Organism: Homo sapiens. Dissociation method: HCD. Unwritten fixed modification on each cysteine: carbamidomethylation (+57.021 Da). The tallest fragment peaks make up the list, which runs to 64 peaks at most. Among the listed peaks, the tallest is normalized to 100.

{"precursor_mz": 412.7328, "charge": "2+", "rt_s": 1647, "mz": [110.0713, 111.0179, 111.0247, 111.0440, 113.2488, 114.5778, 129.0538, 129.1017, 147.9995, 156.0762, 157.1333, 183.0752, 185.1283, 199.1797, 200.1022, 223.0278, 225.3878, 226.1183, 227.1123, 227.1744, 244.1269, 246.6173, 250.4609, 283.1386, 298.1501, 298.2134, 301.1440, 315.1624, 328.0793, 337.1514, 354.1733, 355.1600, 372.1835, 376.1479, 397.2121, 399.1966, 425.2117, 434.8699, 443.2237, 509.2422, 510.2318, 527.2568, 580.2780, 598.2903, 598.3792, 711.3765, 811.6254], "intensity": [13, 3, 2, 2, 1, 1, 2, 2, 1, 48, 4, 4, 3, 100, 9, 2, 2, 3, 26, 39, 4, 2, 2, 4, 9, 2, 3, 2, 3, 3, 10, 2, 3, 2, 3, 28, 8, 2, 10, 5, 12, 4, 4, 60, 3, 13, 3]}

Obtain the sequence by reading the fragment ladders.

The 2+ precursor at m/z 412.7328 corresponds to a neutral mass of 823.451 Da.

Starting from water plus a proton (19.018), the y series reads from the C-terminus:
y1 156.0762: +137.0584 = H
y2 227.1123: +71.0361 = A
y3 298.1501: +71.0378 = A
y4 399.1966: +101.0465 = T
y5 527.2568: +128.0602 = Q
y6 598.2903: +71.0335 = A
y7 711.3765: +113.0862 = L/I
MH+ exceeds the last y ion by 113.08, corresponding to L/I

b ions: N-terminus first, starting mass one proton (1.007):
b2 227.1744: +226.1671 = perhaps L/I + L/I
b3 298.2134: +71.0390 = A

We match the spectrum to ILAQTAAH, calculated mass 823.455 Da. The ladders do not distinguish L from I.

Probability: 99%
Assignments:
- y1, 156.0762
- y2, 227.1123
- y3, 298.1501
- y4, 399.1966
- y4++, 200.1022
- y5, 527.2568
- y6, 598.2903
- y7, 711.3765
- b2, 227.1744
- b3, 298.2134
- y5-H2O, 509.2422
- y5-NH3, 510.2318
- y6-H2O, 580.2780
- a2, 199.1797
- LA-CO internal, 157.1333
- LA internal, 185.1283
- TAA-H2O internal, 226.1183
- TAA internal, 244.1269
- AQTA internal, 372.1835
- imm(H), 110.0713